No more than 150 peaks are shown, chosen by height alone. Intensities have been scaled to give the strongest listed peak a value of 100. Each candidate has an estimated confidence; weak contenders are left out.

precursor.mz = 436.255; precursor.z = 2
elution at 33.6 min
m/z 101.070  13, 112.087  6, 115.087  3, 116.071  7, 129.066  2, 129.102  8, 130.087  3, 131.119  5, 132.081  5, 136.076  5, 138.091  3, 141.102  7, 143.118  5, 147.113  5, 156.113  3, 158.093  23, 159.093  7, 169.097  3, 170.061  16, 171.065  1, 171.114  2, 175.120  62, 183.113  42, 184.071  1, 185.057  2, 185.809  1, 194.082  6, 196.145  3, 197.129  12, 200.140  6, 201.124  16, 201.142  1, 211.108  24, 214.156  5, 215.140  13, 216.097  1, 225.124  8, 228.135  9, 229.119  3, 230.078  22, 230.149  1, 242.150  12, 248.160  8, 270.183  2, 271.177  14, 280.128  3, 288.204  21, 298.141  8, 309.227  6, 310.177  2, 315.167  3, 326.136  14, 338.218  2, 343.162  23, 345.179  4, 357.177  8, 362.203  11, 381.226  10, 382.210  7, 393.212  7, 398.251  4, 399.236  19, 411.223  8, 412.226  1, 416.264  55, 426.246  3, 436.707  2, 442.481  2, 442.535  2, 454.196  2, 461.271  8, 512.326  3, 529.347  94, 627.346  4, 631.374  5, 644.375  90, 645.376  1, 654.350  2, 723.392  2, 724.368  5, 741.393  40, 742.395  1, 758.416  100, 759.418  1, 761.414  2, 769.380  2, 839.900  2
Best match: LNDIQLR
ID confidence: 99%
Mods: none | Formula: C37H66N12O12 | Calculated mass: 870.4923 Da | Matched intensity: 70% | Bonds covered: 6 of 6 | Neutral mass: 870.495 Da
Matched peaks:
y6: 758.416
y4: 529.347
y5: 644.375
y1: 175.120
y3: 416.264
y6-17: 741.393
b2-17: 211.108
b3: 343.162
y1-17: 158.093
int ND: 230.078
y2: 288.204
y3-17: 399.236
int DI-28: 201.124
y2-17: 271.177
b3-17: 326.136
Q immonium: 101.070
int IQ: 242.150
b2: 228.135
int DIQ: 357.177
a2: 200.140
R-17 immonium: 112.087
int IQ-28: 214.156
y3-18: 398.251
y5-17: 627.346
int DI: 229.119
a3: 315.167
y4-17: 512.326
a2 M+1: 201.142
y6-17 M+1: 742.395
y6 M+1: 759.418
y5 M+1: 645.376

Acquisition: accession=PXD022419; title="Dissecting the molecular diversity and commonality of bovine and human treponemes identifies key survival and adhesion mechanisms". The sample: material: cell pellet. The enzyme used for digestion was trypsin. MS/MS acquired on Q Exactive.